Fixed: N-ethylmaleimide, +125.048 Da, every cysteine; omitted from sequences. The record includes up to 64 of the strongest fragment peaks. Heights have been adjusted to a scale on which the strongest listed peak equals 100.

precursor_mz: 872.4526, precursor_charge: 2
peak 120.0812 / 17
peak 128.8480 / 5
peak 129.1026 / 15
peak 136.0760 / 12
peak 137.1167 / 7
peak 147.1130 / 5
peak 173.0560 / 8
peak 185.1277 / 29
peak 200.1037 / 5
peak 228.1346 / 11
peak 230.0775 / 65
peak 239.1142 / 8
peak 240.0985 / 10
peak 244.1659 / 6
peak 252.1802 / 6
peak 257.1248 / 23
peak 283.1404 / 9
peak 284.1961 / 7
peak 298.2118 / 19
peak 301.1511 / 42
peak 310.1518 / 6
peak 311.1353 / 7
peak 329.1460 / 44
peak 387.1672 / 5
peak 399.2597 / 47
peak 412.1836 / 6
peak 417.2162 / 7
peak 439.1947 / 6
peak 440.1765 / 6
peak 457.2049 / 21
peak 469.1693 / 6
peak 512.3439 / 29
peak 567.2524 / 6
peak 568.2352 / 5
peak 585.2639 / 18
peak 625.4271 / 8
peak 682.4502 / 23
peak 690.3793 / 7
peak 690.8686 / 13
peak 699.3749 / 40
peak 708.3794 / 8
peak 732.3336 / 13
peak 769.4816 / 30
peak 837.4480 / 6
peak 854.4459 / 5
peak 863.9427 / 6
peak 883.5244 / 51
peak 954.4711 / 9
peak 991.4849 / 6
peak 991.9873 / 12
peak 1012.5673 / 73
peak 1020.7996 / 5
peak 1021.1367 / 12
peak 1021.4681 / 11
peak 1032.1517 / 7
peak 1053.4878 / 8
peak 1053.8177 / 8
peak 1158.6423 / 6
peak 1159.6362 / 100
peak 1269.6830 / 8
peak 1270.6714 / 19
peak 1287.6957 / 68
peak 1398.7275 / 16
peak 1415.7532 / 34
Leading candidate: DGGVQQFENSGLLTLR[Label:13C(6)15N(4)]
Posterior probability: 99%
Calculated mass: 1742.8827 Da
Precursor mass error: +4.6 ppm
Bonds covered: 14 of 15
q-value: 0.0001
Precursor neutral mass: 1742.891 Da
Order not shown by the fragments: D1-G2
Annotated peaks: 120.0812: immonium F; 173.0560: b2; 185.1277: y1; 228.1346: int VQ; 230.0775: b3; 257.1248: int QQ; 284.1961: int GLL; 298.2118: y2; 301.1511: a4; 311.1353: b4-H2O; 329.1460: b4; 399.2597: y3; 439.1947: b5-H2O; 440.1765: b5-NH3; 457.2049: b5; 512.3439: y4; 567.2524: b6-H2O; 568.2352: b6-NH3; 585.2639: b6; 625.4271: y5; 682.4502: y6; 699.3749: y12-H2O^2; 708.3794: y12^2; 732.3336: b7; 769.4816: y7; 863.9427: precursor-NH3^2; 883.5244: y8; 1012.5673: y9; 1159.6362: y10; 1269.6830: y11-H2O; 1270.6714: y11-NH3; 1287.6957: y11; 1398.7275: y12-NH3; 1415.7532: y12

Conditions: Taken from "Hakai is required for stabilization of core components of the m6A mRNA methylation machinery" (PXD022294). Species of origin: Drosophila melanogaster. Experimental condition: strain: S2R+; material: cells; silac mix: Hakai knockdown (heavy) vs lacZ control knockdown (light), forward. The sample was digested using trypsin. Instrument and fragmentation method: Q Exactive Plus, HCD.